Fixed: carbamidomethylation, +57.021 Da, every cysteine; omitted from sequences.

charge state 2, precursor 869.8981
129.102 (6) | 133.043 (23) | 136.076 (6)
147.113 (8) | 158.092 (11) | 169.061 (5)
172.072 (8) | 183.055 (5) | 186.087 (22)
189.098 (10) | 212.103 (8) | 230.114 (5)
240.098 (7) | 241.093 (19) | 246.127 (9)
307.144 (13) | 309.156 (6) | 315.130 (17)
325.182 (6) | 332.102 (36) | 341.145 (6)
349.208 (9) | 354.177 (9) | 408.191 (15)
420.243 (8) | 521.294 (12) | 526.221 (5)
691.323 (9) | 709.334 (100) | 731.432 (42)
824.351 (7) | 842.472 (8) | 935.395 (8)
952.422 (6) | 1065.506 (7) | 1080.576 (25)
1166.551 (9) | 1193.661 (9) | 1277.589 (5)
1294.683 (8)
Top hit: GNCIQTIQDPGFTCK (99%)
Theoretical neutral mass: 1737.7814 Da
Precursor error: +0.1 ppm
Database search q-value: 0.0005
Protein match: Cubilin (LOC118263154, A0A9R0CVS3)
Position in protein: 76-90
Precursor neutral mass: 1737.782 Da
Order not fixed by the main ion series: G1-N2, I4-Q5, Q8-D9, P10-F12
Peaks accounted for:
  129.10 y1-H2O
  133.04 Imm-C(cam)
  147.11 y1
  172.07 b2
  212.10 internal QT-H2O
  230.11 internal QT
  307.14 y2
  332.10 b3
  341.15 internal QDP
  408.19 y3
  691.32 y6-H2O
  709.33 y6
  935.40 y8-NH3
  952.42 y8
  1065.51 y9
  1166.55 y10
  1277.59 y11-NH3

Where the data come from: The study covers Spodoptera frugiperda and Trichoplusia ni. Experimental condition: strain: Sf21; material: cells; extract: tryptic peptides, high pH reversed-phase prefractionated; method: MaxQuant Andromeda peak list, HCD FTMS. Peptides were produced with trypsin as the protease. Fragment m/z values are singly charged equivalents where a charge could be assigned, and as recorded otherwise.